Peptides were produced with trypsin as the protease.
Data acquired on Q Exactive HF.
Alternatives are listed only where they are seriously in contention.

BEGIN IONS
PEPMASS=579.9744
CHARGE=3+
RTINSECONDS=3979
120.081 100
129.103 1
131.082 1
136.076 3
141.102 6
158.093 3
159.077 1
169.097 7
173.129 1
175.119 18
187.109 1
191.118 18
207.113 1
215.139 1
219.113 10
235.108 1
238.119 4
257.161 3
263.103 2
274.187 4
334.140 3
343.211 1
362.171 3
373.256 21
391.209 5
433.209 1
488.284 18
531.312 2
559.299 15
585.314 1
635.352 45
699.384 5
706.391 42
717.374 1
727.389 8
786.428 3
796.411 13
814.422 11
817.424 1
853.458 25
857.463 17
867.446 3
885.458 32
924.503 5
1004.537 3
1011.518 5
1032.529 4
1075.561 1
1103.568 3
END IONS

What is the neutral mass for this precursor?
Applying (m/z − 1.00728) × 3 yields 1736.901 Da.

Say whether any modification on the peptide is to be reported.
No, none to report.

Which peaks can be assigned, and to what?
y1 +R at 175.119, y2 +V at 274.187, y3 +V at 373.256, y4 +D at 488.284, y5 +F at 635.352, y6 +A at 706.391, y7 +F at 853.458, y8 +A at 924.503, b2 +SF at 235.108, b3 +R at 391.209, b5 +PA at 559.299, b7 +PA at 727.389, b8 +S at 814.422, b9 +A at 885.458, b10 +F at 1032.529, b11 +A at 1103.568, y1-NH3 at 158.093, y2-NH3 at 257.161, y15-NH3^2+ at 817.424, b8-H2O at 796.411, b9-H2O at 867.446, a2 at 207.113, a8 at 786.428, a9 at 857.463, a10 at 1004.537, int. AS-CO at 131.082, int. PA-CO at 141.102, int. AS at 159.077, int. PA at 169.097, int. AF-CO at 191.118, int. AF at 219.113, int. FD at 263.103, int. AFD at 334.140, int. FDV at 362.171, int. AFDV at 433.209, F immonium at 120.081

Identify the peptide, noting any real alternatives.
SFRPAPASAFAFDVVR
Estimated confidence: very strong